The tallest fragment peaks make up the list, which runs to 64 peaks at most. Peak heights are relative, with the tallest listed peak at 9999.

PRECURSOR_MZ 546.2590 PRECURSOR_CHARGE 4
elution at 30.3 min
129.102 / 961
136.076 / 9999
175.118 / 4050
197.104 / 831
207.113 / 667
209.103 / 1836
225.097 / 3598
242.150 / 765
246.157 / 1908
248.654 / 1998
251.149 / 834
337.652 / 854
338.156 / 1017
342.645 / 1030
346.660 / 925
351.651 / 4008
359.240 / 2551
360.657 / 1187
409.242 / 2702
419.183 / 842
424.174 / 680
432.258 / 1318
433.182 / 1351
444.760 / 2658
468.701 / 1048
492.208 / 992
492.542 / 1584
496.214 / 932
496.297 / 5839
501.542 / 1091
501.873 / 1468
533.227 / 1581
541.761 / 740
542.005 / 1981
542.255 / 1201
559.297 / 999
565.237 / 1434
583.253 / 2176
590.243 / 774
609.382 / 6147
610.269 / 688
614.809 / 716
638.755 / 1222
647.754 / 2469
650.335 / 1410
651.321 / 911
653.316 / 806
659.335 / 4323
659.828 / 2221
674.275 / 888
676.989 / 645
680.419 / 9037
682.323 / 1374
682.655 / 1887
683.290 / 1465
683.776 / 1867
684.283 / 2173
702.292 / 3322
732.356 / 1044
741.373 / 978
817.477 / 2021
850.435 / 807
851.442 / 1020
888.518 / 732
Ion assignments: 175.118 = y1 | 246.157 = y2 | 359.240 = y3 | 496.297 = y4 | 248.654 = y4^2 | 609.382 = y5 | 680.419 = y6 | 817.477 = y7 | 409.242 = y7^2 | 888.518 = y8 | 444.760 = y8^2 | 559.297 = y10^2 | 659.335 = y12^2 | 653.316 = y18^3 | 682.323 = y19^3 | 225.097 = b2 | 565.237 = b6 | 702.292 = b7 | 351.651 = b7^2 | 433.182 = b8^2 | 468.701 = b9^2 | 533.227 = b10^2 | 590.243 = b11^2 | 647.754 = b12^2 | 501.542 = b14^3 | 614.809 = y11-H2O^2 | 650.335 = y12-H2O^2 | 732.356 = y13-NH3^2 | 684.283 = b7-H2O | 342.645 = b7-H2O^2 | 424.174 = b8-H2O^2 | 638.755 = b12-H2O^2 | 674.275 = b13-H2O^2 | 197.104 = a2 | 541.761 = precursor-H2O^4 | 542.005 = precursor-NH3^4 | 209.103 = internal AH | 251.149 = internal LH | 136.076 = imm. Y | 501.873 = b14^3+i | 542.255 = precursor-NH3^4+i | 682.655 = y19^3+i
Plausible peptides:
  HSGVSD[-18.0106]HYAENDAHALHLAR - toss-up
  HSGVS[-18.0106]DHYAENDAHALHLAR - long shot
Taxon: Legionella pneumophila
Observed mass: 2181.007 Da

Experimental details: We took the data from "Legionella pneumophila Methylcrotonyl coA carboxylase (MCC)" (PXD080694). Species listed for the study: Legionella pneumophila subsp. pneumophila and Legionella pneumophila subsp. pneumophila str. Philadelphia 1. Sample details: strain: Philadelphia 1 (ATCC 33152); extract: StrepXT affinity purification, SDS-PAGE gel band. Proteins were proteolysed with trypsin. Acquisition instrument: Orbitrap Exploris 240.